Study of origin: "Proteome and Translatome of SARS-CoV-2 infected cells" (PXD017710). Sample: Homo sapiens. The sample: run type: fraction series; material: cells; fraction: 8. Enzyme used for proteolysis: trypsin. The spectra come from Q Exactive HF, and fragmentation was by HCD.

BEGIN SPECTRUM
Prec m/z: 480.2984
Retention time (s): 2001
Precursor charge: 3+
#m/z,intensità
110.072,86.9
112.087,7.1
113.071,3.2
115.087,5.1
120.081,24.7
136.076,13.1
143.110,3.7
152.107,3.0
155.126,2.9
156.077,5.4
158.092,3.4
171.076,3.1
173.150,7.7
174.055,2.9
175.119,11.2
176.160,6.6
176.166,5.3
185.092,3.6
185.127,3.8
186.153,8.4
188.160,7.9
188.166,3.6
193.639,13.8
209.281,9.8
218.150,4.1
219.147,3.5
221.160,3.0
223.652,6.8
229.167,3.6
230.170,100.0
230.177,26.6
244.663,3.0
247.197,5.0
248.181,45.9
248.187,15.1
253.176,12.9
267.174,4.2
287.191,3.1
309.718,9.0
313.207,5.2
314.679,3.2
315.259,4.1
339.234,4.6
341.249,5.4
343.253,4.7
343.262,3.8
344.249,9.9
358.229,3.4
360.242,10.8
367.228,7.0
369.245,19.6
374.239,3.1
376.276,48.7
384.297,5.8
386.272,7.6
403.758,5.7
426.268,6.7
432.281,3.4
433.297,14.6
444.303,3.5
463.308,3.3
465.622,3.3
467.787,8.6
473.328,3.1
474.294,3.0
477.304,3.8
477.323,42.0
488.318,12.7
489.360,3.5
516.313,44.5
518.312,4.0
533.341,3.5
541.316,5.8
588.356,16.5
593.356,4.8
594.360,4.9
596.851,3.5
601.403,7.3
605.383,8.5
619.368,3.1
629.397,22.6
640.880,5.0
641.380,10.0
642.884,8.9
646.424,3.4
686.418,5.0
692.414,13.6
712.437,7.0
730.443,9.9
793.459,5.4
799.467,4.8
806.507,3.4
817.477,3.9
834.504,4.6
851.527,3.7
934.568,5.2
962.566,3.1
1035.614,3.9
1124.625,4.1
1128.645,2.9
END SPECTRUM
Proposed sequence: [TMT6plex]-RFLTSQTK[TMT6plex] [near certain]
Mods: a TMT 6/10/11-plex tag on the N-terminus and a TMT 6/10/11-plex tag on K8; Theoretical neutral mass: 1437.8709 Da; Precursor mass error: +1.7 ppm; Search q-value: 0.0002; Protein: Leucine-rich repeat-containing protein 47 (LRRC47, Q8N1G4); Location: 354-361; Observed mass: 1437.873 Da; Order not fixed by the main ion series: none
Peak assignments:
imm R-NH3 112.087
imm F 120.081
b1^2 193.639
intact tag 230.170
b2^2 267.174
b4^2 374.239
y1 376.276
b1 386.272
p-H2O^3 474.294
y2 477.323
b2-NH3 516.313
b2 533.341
y3-NH3 588.356
y3 605.383
b3-NH3 629.397
b3 646.424
y4 692.414
b4-NH3 730.443
y5 793.459
a5 806.507
b5-NH3 817.477
b5 834.504
a6 934.568
b6 962.566
y7-H2O 1035.614